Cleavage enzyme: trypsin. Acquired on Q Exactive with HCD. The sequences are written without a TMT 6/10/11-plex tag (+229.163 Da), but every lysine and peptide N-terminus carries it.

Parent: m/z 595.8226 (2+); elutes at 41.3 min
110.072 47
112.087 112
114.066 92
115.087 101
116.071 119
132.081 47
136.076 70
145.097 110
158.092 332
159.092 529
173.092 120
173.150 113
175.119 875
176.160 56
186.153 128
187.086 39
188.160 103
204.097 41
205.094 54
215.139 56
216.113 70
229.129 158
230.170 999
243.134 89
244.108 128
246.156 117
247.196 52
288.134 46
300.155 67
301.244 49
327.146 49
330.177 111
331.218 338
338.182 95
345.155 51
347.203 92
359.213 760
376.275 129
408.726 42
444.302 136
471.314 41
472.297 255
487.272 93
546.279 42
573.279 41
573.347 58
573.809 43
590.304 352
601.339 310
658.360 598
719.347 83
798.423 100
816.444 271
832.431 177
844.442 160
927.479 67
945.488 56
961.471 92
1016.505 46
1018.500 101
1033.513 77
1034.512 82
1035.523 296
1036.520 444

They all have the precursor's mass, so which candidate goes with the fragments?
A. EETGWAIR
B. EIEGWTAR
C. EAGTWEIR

The answer is EIEGWTAR, option B. Matched ions (b and y): 4 for A, 12 for B and 5 for C.

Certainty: very strong
Interpreted peaks: {"Imm-R-NH3": 112.087, "TA-CO internal": 145.097, "y1-NH3": 158.092, "Imm-W": 159.092, "TA internal": 173.092, "y1": 175.119, "IE-CO internal": 215.139, "GW-CO internal": 216.113, "y2-NH3": 229.129, "whole tag": 230.170, "IE internal": 243.134, "GW internal": 244.108, "y2": 246.156, "WT internal": 288.134, "IEG internal": 300.155, "GWT-H2O internal": 327.146, "y3-NH3": 330.177, "a1": 331.218, "GWT internal": 345.155, "y3": 347.203, "b1": 359.213, "a2": 444.302, "b2": 472.297, "y5-NH3": 573.279, "a3": 573.347, "y5": 590.304, "b3": 601.339, "b4": 658.360, "y6": 719.347, "a5": 816.444, "y7": 832.431, "b5": 844.442, "b6-H2O": 927.479, "b6": 945.488}